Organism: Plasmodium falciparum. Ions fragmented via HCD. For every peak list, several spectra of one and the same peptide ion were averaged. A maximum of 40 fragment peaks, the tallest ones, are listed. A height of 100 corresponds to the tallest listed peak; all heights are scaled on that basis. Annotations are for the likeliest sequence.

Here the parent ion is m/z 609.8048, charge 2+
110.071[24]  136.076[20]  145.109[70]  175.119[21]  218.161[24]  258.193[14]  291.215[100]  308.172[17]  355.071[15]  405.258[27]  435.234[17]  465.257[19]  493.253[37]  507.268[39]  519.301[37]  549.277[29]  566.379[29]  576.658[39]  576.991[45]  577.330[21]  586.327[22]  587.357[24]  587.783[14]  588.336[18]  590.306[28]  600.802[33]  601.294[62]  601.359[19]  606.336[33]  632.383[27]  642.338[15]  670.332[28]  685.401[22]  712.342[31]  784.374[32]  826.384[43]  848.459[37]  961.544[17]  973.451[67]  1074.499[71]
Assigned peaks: 145.109 = intact tag | 973.451 = y7 | 601.294 = precursor-NH3++ | 826.384 = y6 | 507.268 = b3 | 600.802 = precursor-H2O++ | 784.374 = b5 | 712.342 = y5 | 549.277 = y4 | 670.332 = b4 | 218.161 = a1 | 175.119 = y1 | 136.076 = immonium Y | 435.234 = y3 | 642.338 = a4
Peptide matches:
#1 (+144.10)-TFNYNYPR (near certain, 99%)
Modifications: an iTRAQ 4-plex tag on the N-terminus; Formula: C54[13C]3H79N14[15N]O15; Calculated mass: 1217.5951 Da; Intensity explained: 41%; Backbone bonds with an ion: 6 of 7; Residues the ladder does not order: Y6-P7